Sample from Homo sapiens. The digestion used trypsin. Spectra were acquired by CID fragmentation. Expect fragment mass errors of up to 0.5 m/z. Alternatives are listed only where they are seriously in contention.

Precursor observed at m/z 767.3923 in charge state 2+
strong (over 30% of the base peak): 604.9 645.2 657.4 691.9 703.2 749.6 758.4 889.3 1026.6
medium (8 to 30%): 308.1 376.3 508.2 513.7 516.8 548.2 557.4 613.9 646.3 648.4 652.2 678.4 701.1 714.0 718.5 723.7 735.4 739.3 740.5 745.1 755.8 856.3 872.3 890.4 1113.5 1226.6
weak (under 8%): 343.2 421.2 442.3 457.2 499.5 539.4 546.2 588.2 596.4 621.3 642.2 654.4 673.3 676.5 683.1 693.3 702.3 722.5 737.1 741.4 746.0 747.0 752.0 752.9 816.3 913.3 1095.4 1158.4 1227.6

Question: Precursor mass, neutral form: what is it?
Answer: Taking the proton mass 1.00728 off the m/z and then multiplying by 2 gives 1532.770 Da.

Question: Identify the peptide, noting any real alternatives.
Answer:
#1 [TMT6plex]-GVC[Carbamidomethyl]VPNGLSLSSD [0.99]

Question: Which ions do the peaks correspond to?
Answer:
| m/z | ion |
|---|---|
| 645.2 | b4 |
| 889.3 | y9 |
| 1026.6 | b8 |
| 758.4 | parent-18^2+ |
| 1226.6 | b10 |
| 508.2 | y5 |
| 646.3 | b4 isotope |
| 890.4 | y9 isotope |
| 1113.5 | b9 |
| 678.4 | y7 |
| 856.3 | b6 |
| 308.1 | y3 |
| 872.3 | y9-17 |
| 546.2 | b3 |
| 913.3 | b7 |
| 1227.6 | b10 isotope |
| 1095.4 | b9-18 |
| 621.3 | y6 |
| 421.2 | y4 |

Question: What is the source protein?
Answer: Sulfate transporter (SLC26A2, P50443), residues 727 to 739.

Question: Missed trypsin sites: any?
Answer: The peptide contains none.

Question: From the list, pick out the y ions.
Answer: y3, y4, y5, y6, y7 and y9.

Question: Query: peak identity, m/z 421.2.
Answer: Peak at m/z 421.2, assigned y4: the last 4 residues (LSSD), charge 1+.